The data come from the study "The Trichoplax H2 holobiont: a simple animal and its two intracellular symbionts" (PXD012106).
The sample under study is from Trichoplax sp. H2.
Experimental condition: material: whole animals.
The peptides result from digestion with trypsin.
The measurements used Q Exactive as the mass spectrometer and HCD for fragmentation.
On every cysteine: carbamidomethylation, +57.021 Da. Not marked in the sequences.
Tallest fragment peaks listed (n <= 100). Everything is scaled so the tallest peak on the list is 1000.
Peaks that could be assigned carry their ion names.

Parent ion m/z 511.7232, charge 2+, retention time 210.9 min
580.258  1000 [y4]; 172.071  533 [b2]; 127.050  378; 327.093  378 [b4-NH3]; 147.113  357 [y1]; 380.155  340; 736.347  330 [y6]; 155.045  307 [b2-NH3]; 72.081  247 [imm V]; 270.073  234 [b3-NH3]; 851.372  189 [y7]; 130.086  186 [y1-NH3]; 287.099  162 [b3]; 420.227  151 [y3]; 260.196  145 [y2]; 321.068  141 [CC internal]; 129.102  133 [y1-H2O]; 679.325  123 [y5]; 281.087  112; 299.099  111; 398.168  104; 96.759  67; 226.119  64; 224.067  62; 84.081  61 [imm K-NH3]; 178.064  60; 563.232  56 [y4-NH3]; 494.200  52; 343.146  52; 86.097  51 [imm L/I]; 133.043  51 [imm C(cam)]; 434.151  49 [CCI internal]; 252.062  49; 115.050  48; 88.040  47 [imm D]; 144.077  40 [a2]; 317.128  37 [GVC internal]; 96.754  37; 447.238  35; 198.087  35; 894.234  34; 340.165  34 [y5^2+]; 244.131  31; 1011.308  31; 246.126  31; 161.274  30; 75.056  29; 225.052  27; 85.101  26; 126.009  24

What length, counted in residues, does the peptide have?
9 residues.

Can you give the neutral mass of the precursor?
The neutral mass is 1021.432 Da, from (m/z − 1.00728) × 2.

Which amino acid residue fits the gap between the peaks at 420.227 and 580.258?
The gap amounts to 160.031; the matching residue is cysteine (C) with carbamidomethylation at residue mass 160.031.

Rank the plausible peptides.
GNDGVCCIK
Est. probability: 99%

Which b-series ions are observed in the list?
b2 and b3.

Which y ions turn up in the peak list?
y1, y2, y3, y4, y5, y6 and y7.

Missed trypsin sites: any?
The peptide contains none.